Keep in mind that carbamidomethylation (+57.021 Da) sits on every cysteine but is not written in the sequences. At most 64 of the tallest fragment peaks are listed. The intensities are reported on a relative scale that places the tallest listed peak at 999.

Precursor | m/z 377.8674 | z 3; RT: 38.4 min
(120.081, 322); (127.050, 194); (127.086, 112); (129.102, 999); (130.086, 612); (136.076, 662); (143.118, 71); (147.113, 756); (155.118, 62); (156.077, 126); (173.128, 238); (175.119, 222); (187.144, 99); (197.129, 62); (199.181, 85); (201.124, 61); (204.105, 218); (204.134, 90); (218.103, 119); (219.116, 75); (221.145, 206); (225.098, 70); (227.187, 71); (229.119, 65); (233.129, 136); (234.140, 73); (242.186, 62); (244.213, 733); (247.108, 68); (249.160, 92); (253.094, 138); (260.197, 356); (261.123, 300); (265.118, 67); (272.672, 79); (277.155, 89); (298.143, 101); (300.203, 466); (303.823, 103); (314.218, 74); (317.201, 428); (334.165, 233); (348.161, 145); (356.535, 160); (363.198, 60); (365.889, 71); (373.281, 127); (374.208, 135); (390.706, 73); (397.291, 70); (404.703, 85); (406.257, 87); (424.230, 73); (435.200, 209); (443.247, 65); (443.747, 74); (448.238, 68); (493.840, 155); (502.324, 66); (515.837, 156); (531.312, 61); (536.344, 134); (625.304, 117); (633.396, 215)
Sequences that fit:
#1 M[+15.9949]VDHPYIIK: 0.99
Mods: oxidation on M1; Calculated mass: 1130.5794 Da; Mass error: +0.8 ppm; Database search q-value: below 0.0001; Measured neutral mass: 1130.580 Da; Stretches of unproven order: M1-V2, D3-H4
Peak labels: y1-H2O at 129.102 | y1-NH3 at 130.086 | imm(Y) at 136.076 | y1 at 147.113 | y3 2+ at 187.144 | a2 at 219.116 | y2-H2O at 242.186 | b2 at 247.108 | y2 at 260.197 | y5 2+ at 317.201 | parent-CH4SO 3+ at 356.535 | y3 at 373.281 | PYI internal at 374.208 | b4-CH4SO at 435.200 | y7 2+ at 443.247 | y4 at 536.344 | y5 at 633.396

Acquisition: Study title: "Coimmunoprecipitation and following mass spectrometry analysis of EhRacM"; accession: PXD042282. The origin of the sample is Entamoeba histolytica HM-1:IMSS. Proteins were cut into peptides with trypsin. MS instrument: Orbitrap Fusion Lumos.